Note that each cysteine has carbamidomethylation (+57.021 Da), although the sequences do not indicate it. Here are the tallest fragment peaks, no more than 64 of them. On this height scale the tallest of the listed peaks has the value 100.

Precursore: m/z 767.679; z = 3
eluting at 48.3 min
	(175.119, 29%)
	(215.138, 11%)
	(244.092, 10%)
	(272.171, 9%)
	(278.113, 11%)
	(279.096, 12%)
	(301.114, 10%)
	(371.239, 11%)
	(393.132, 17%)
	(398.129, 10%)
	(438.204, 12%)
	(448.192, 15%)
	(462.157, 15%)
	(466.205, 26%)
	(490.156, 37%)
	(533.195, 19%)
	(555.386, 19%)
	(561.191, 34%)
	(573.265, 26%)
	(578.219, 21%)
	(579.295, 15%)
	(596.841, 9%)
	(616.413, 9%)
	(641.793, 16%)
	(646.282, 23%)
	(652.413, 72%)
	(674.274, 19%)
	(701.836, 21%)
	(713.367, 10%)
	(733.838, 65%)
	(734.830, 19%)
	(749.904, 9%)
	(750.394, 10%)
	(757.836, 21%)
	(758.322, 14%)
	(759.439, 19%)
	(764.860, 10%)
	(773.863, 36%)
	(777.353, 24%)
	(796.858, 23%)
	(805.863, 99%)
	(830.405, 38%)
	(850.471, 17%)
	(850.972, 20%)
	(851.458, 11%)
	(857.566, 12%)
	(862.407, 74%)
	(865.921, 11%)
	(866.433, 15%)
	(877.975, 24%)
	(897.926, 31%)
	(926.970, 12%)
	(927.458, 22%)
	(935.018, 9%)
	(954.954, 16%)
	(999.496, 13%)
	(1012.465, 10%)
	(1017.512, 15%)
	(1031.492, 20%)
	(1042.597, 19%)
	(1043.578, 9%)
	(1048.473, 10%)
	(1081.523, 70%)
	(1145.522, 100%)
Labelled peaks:
175.119	y1 +R
371.239	y3 +PV
713.367	y7
1048.473	y10 +GMM[+15.9949]
1145.522	y11 +P
573.265	y11++
641.793	y12++ +H
733.838	y14++ +PS
777.353	y15++ +S
805.863	y16++ +G
862.407	y17++ +L
897.926	y18++ +A
954.954	y19++ +N
1012.465	y20++ +D
278.113	b3 +GGY
578.219	b6 +DNA
927.458	y9-CH4SO
1081.523	y11-CH4SO
701.836	y14-CH4SO++
773.863	y16-CH4SO++
796.858	y16-H2O++
830.405	y17-CH4SO++
865.921	y18-CH4SO++
490.156	b5-NH3
561.191	b6-NH3
674.274	b7-NH3
279.096	int. YD
301.114	int. DNA
Top candidate: GGYDNALGSPSHPGMM[+15.9949]GGPMPVR (confidence 60%) or GGYDNALGSPSHPGM[+15.9949]MGGPMPVR (confidence 35%)
The site of the modification is ambiguous.
Observed mass: 2300.015 Da

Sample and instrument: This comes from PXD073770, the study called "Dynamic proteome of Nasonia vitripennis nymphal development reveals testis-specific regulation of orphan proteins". The sample comes from Nasonia vitripennis. The digesting enzyme was trypsin. Recorded on Q Exactive HF.